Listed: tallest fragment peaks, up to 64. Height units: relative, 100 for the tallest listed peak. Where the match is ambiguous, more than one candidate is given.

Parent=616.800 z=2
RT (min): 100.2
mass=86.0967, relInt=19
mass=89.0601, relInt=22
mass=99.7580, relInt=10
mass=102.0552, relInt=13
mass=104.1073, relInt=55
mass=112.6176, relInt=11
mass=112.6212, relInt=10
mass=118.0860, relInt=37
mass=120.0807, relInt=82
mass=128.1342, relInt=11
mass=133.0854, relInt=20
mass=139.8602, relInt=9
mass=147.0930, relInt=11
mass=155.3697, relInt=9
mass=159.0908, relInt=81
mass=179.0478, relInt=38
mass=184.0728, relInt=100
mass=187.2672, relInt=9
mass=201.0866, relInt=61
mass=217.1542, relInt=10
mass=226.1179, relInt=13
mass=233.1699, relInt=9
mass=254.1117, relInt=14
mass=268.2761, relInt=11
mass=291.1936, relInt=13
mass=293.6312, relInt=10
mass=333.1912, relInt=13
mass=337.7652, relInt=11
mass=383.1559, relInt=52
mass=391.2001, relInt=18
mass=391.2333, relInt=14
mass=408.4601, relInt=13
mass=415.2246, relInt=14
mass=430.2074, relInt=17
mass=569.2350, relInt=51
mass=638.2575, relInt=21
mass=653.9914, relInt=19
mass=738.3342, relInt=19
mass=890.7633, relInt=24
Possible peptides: {"[Gln->pyro-Glu]-QAAEWSVGGFVV": "fairly high"}
Chemical formula: C58H81N13O17; Theoretical neutral mass: 1231.5873 Da; Bond coverage: 5 of 11; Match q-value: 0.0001; Source protein: ER membrane protein complex subunit 4 (G4VR33)
Fragment ions: 120.0807 is immonium F, 159.0908 is immonium W, 383.1559 is b4, 569.2350 is b5, 118.0860 is y1, 638.2575 is b6-H2O, 430.2074 is int(WSVG), 254.1117 is b3, 102.0552 is immonium E, 226.1179 is a3, 217.1542 is y2

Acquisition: The biological material was derived from Schistosoma mansoni. Sample conditions: material: esophageal fragment of adult worm; time: adult, 45 days after mouse infection. Peptides were generated by digestion with trypsin. The instrument was Q Exactive HF.